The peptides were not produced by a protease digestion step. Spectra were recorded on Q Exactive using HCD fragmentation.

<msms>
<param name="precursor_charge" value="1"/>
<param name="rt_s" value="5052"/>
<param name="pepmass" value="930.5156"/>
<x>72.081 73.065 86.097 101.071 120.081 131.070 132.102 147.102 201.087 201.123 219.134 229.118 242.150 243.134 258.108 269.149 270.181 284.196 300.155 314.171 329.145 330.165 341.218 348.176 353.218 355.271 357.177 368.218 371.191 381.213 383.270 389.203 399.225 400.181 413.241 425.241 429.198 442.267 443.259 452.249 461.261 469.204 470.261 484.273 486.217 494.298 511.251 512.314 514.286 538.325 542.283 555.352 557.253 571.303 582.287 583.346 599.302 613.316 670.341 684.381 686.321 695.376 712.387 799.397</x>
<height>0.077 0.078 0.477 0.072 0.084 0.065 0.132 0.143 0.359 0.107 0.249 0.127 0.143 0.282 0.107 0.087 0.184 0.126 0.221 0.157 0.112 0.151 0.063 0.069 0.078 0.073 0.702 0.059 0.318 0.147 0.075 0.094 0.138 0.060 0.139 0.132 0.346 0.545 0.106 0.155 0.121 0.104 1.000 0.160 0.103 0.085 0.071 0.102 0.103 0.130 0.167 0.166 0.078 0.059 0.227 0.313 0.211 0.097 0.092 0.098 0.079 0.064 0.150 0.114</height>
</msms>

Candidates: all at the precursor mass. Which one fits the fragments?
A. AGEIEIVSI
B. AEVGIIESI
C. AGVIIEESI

Option B.

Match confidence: almost certain
Peak assignments: 132.102 = y1, 219.134 = y2, 348.176 = y3, 461.261 = y4, 201.087 = b2, 300.155 = b3, 357.177 = b4, 470.261 = b5, 583.346 = b6, 712.387 = b7, 201.123 = y2-H2O, 330.165 = y3-H2O, 452.249 = b5-H2O, 442.267 = a5, 555.352 = a6, 270.181 = internal VGI, 284.196 = internal GII, 399.225 = internal EVGI, 413.241 = internal GIIE, 72.081 = imm V, 86.097 = imm L/I